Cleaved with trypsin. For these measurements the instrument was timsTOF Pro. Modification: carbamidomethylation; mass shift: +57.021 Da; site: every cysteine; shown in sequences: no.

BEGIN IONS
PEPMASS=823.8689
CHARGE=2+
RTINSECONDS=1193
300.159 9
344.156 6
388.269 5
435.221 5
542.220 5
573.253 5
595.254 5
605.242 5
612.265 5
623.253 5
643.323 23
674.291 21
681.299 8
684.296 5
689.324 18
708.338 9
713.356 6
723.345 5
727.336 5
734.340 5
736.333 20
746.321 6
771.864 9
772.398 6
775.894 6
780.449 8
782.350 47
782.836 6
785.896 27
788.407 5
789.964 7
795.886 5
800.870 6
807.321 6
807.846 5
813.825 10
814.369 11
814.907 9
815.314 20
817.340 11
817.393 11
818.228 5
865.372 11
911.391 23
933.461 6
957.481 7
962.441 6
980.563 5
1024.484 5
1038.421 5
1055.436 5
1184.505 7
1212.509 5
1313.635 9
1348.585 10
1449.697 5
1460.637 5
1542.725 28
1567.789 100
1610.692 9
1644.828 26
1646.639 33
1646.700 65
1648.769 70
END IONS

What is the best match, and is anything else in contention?
GEIYCIEPSGACYK (99%)

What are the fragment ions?
mz,ion
782.35,y7
911.39,y8
1024.48,y9
1184.51,y10
674.29,y11 2+
1460.64,y12
300.16,b3
623.25,b5
736.33,b6
865.37,b7
962.44,b8
605.24,b5-H2O
595.25,a5
708.34,a6

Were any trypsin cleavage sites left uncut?
Missed sites: 0.

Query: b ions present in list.
b3, b5, b6, b7 and b8.